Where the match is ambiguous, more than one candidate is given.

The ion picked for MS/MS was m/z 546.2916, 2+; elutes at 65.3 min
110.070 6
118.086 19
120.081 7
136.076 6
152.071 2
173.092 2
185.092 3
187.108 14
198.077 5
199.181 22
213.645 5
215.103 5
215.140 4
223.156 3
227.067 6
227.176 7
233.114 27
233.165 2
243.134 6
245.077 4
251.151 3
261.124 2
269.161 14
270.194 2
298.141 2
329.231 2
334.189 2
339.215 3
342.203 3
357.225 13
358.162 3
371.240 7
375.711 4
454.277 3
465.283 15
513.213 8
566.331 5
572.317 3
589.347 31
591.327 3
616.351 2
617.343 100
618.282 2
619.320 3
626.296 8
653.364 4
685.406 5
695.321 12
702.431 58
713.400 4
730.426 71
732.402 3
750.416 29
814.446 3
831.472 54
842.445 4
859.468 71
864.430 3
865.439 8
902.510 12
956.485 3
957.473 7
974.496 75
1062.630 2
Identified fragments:
118.09 → y1+
136.08 → imm Y
185.09 → internal-SP
215.10 → y2-H2O+
215.14 → internal-LE-CO
227.07 → internal-ED-H2O
233.11 → y2+
243.13 → internal-LE
245.08 → internal-ED
261.12 → internal-PY
270.19 → b2+
329.23 → a3+
339.22 → b3-H2O+
357.23 → b3+
358.16 → internal-LED
454.28 → b4+
589.35 → a5+
617.34 → b5+
618.28 → internal-PYLED
702.43 → a6+
713.40 → b6-NH3+
730.43 → b6+
831.47 → a7+
842.45 → b7-NH3+
859.47 → b7+
956.49 → b8-H2O+
957.47 → b8-NH3+
974.50 → b8+
Interpretation: RLSPYLEDV (99%)
Molecular formula: C49H78N12O16
Calculated mass: 1090.5659 Da
Protein match: Probable E3 ubiquitin-protein ligase HECTD4 (HECTD4, Q9Y4D8)
Residues: 2100-2108
Protein's organism: Homo sapiens
Precursor neutral mass: 1090.569 Da
Order not shown by the fragments: R1-L2

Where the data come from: Origin (species): Homo sapiens. Sample details: run type: fraction series; strain: SK-N-MC expressing HLA-A*02:01; material: cells; health: Ewing sarcoma; treatment: untreated; extract: HLA class I peptides (bb7.2 immunoprecipitation); fraction: 1. The peptides went into the measurement without being digested by a protease. Instrument = Orbitrap Fusion.